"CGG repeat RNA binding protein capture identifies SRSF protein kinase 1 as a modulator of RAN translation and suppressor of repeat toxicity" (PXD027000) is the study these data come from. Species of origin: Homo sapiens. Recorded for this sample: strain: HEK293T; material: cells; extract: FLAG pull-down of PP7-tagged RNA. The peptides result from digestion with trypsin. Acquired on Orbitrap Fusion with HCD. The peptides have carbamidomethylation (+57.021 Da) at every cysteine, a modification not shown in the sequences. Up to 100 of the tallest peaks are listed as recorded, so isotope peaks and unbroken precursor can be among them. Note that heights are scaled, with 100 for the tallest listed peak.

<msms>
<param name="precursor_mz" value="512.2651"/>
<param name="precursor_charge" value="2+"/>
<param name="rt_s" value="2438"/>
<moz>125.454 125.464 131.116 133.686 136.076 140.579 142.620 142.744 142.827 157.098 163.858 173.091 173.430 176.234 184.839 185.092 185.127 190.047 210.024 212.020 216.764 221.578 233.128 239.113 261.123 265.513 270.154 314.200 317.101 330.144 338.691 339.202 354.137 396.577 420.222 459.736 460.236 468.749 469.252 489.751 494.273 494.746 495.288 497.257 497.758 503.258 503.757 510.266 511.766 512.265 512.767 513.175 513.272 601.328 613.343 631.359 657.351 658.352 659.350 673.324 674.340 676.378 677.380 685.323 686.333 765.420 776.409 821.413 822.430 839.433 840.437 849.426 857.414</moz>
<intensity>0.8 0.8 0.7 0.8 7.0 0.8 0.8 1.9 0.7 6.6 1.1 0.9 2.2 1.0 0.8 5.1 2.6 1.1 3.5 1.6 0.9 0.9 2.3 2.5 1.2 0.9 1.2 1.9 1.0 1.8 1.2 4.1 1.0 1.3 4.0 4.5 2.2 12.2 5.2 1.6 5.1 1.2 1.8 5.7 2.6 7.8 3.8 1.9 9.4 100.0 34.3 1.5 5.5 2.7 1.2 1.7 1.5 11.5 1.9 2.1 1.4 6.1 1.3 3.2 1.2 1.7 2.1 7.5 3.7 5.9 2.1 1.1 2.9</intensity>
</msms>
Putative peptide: SPYGGGR(+10)PGR(+10)
Match confidence: very high
Other contenders: none
PTMs: a heavy SILAC label on R7 and a heavy SILAC label on R10
Chemical formula: C30[13C]12H66N8[15N]8O13
Mass error: -0.4 ppm
Matched intensity: 66%
Cleavages seen: 5 of 9
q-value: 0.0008
Organism: Homo sapiens
Neutral mass: 1022.516 Da
Order not fixed by the main ion series: G4-R7, P8-G9
Fragment matches:
| m/z | ion |
|---|---|
| 185.127 | y1 +R(+10) |
| 339.202 | y3 +PG |
| 676.378 | y7 |
| 338.691 | y7^2 |
| 839.433 | y8 +Y |
| 420.222 | y8^2 |
| 468.749 | y9^2 +P |
| 185.092 | b2 +SP |
| 685.323 | b7 |
| 330.144 | b3-H2O |
| 157.098 | a2 |
| 503.258 | prec-H2O^2 |
| 512.265 | prec^2 |
| 233.128 | internal PY-CO |
| 261.123 | internal PY |
| 136.076 | Y immonium |
| 469.252 | y9^2 M+1 |
| 503.757 | prec-H2O^2 M+1 |
| 512.767 | prec^2 M+1 |
| 513.272 | prec^2 M+2 |
| 677.380 | y7 M+1 |
| 840.437 | y8 M+1 |